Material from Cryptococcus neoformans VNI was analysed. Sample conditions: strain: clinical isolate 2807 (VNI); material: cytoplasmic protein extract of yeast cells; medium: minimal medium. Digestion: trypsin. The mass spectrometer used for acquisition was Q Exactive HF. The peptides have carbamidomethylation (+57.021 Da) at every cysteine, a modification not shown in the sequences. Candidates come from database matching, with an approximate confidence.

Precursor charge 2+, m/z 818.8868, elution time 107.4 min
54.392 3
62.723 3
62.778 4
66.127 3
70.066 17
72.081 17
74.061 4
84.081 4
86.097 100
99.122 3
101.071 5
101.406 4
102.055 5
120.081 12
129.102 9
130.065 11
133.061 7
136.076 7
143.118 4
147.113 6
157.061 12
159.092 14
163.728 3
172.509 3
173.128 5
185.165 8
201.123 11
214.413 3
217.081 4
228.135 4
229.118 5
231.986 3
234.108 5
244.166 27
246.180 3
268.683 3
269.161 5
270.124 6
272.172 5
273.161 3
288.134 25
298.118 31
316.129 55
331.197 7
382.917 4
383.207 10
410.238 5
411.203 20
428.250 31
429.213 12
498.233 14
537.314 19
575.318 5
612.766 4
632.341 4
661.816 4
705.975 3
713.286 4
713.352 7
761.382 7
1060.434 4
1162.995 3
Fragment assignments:
147.113 y1 +K
244.166 y2 +P
331.197 y3 +S
428.250 y4 +P
575.318 y5 +F
632.341 y6 +G
761.382 y7 +E
316.129 b2 +EW
429.213 b3 +L
129.102 y1-H2O
410.238 y4-H2O
298.118 b2-H2O
411.203 b3-H2O
498.233 b4-H2O
102.055 a1
288.134 a2
173.128 internal LS-CO
201.123 internal LS
70.066 immonium P
84.081 immonium K-NH3
86.097 immonium L/I
120.081 immonium F
159.092 immonium W
Likeliest peptide: EWLSSSWEGFPSPK (confidence 0.99)
Mods: none
Elemental formula: C77H105N17O23
Calculated monoisotopic mass: 1635.7569 Da
Error: +1.3 ppm
Bonds covered: 9 of 13
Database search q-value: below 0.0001
Taxon: Cryptococcus neoformans